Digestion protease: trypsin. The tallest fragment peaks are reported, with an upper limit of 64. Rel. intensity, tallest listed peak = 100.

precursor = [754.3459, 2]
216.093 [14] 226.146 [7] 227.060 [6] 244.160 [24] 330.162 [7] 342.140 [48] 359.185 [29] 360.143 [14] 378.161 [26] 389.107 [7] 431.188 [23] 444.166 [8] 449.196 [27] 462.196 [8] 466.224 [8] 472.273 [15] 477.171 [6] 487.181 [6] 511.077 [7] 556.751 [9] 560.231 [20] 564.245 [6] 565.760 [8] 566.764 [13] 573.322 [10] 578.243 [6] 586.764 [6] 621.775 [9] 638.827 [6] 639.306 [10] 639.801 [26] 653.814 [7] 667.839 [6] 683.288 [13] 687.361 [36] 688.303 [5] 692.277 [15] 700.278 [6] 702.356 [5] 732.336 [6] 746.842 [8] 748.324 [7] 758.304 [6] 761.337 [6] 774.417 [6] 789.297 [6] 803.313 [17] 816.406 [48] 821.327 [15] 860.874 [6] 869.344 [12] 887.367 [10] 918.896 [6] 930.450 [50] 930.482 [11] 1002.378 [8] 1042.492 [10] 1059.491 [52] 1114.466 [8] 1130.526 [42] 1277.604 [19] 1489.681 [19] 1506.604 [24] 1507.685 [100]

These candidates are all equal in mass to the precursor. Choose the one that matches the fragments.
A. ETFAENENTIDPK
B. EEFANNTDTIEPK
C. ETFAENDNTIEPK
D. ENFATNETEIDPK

ETFAENENTIDPK (A). Matched b and y ions by option: 16 for A, 1 for B, 11 for C and 4 for D.

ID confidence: confident
Annotated peaks: y2 +PK = 244.160, y3 +D = 359.185, y4 +I = 472.273, y5 +T = 573.322, y6 +N = 687.361, y7 +E = 816.406, y8 +N = 930.450, y9 +E = 1059.491, y10 +A = 1130.526, y10 2+ = 565.760, y11 +F = 1277.604, y11 2+ = 639.306, b3 +ETF = 378.161, b4 +A = 449.196, b5 +E = 578.243, b6 +N = 692.277, b7 +E = 821.327, y10-H2O 2+ = 556.751, b4-H2O = 431.188, b5-H2O = 560.231, b7-H2O = 803.313, parent = 1507.685, internal TID = 330.162, internal FAEN = 462.196